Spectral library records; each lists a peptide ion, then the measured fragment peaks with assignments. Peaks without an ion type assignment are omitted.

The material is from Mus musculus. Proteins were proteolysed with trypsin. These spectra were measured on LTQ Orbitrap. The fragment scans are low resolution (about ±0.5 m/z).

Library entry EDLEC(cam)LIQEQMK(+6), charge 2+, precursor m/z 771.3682
541.34,40 = y4
647.33,40 = b5
669.48,100 = y5
855.33,38 = b7-H2O
873.40,35 = b7
1055.62,49 = y8
1184.78,18 = y9
Posterior probability: 99%

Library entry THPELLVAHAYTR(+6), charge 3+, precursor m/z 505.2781
239.17,13 = b2
468.91,11 = y8++
525.26,4 = y9++
638.55,100 = y11++
653.42,3 = y5
724.36,3 = y6
Posterior probability: 99%

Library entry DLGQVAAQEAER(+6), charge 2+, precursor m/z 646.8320
286.42,10 = b3
310.34,16 = y2
381.26,12 = y3
513.16,25 = b5
533.09,17 = y10++
584.53,17 = b6
620.39,12 = y5-H2O
637.82,37 = precursor-H2O++
709.55,46 = y6
780.52,100 = y7
781.58,17 = y7 isotope
879.72,84 = y8
983.59,15 = b10
1064.84,13 = y10
Posterior probability: 99%